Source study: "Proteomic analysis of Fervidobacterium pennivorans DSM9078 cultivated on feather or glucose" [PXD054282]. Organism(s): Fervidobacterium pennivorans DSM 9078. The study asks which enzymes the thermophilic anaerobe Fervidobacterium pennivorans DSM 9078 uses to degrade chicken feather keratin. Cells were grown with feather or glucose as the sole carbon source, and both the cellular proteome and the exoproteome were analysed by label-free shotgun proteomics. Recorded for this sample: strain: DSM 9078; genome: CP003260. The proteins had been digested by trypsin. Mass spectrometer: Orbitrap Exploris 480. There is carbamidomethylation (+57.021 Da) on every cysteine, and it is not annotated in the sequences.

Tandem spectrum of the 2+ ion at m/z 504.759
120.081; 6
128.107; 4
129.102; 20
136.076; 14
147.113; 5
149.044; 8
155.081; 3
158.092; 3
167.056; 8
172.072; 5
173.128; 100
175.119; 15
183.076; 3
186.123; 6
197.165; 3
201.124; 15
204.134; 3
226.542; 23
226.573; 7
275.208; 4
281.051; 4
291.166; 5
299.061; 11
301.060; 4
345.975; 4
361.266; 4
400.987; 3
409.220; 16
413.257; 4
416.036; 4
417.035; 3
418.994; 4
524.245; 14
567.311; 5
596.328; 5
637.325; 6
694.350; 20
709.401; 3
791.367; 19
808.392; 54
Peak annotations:
* 136.076 = Imm-Y
* 158.092 = y1-NH3
* 172.072 = internal NG
* 173.128 = a2
* 175.119 = y1
* 201.124 = b2
* 409.220 = y3
* 524.245 = y4
* 637.325 = y5
* 694.350 = y6
* 791.367 = y7-NH3
* 808.392 = y7
Candidate: SINGLDYAR (prob. 99%)
Modifications: none
Intensity explained: 63%
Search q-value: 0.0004
Protein: pullulanase (Ferpe_1793, H9UEA3)
Position in protein: 726-734
Protein's organism: Fervidobacterium pennivorans
Measured neutral mass: 1007.503 Da
Peptide ends: one end was not made by the enzyme
Residues whose order the peaks leave open: S1-I2, Y7-A8